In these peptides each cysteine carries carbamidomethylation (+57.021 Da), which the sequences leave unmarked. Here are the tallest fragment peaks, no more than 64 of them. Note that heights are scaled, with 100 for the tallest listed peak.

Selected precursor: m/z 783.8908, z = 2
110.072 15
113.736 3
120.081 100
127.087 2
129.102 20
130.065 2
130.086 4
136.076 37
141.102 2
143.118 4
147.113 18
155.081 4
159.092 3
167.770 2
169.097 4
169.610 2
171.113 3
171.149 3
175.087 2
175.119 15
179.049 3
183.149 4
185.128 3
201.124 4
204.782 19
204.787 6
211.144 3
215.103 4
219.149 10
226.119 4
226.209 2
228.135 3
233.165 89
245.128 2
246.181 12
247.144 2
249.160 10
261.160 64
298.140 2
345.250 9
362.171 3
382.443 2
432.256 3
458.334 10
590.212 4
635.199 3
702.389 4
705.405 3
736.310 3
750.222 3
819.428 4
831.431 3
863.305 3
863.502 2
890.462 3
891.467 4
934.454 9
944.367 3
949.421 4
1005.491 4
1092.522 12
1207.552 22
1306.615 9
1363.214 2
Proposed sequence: LFVDSADDMDIVVK
Probability: 99%
Could also be: none
Molecular formula: C69H111N15O24S
Precursor mass error: +1.5 ppm
Intensity explained: 65%
Observed mass: 1565.767 Da
Ion assignments:
110.072 15 n/a
113.736 3 n/a
120.081 100 Imm-F
127.087 2 n/a
129.102 20 y1-H2O
130.065 2 n/a
130.086 4 y1-NH3
136.076 37 n/a
141.102 2 n/a
143.118 4 n/a
147.113 18 y1
155.081 4 n/a
159.092 3 n/a
167.770 2 n/a
169.097 4 n/a
169.610 2 n/a
171.113 3 n/a
171.149 3 n/a
175.087 2 n/a
175.119 15 n/a
179.049 3 n/a
183.149 4 n/a
185.128 3 n/a
201.124 4 n/a
204.782 19 n/a
204.787 6 n/a
211.144 3 n/a
215.103 4 int VD
219.149 10 int FV-CO
226.119 4 n/a
226.209 2 n/a
228.135 3 n/a
233.165 89 a2
245.128 2 n/a
246.181 12 y2
247.144 2 int FV
249.160 10 n/a
261.160 64 b2
298.140 2 n/a
345.250 9 y3
362.171 3 int FVD
382.443 2 n/a
432.256 3 n/a
458.334 10 y4
590.212 4 n/a
635.199 3 n/a
702.389 4 n/a
705.405 3 n/a
736.310 3 n/a
750.222 3 n/a
819.428 4 y7
831.431 3 n/a
863.305 3 n/a
863.502 2 n/a
890.462 3 n/a
891.467 4 n/a
934.454 9 y8
944.367 3 n/a
949.421 4 n/a
1005.491 4 y9
1092.522 12 y10
1207.552 22 y11
1306.615 9 y12
1363.214 2 n/a

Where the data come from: The digestion used trypsin. For these measurements the instrument was Q Exactive.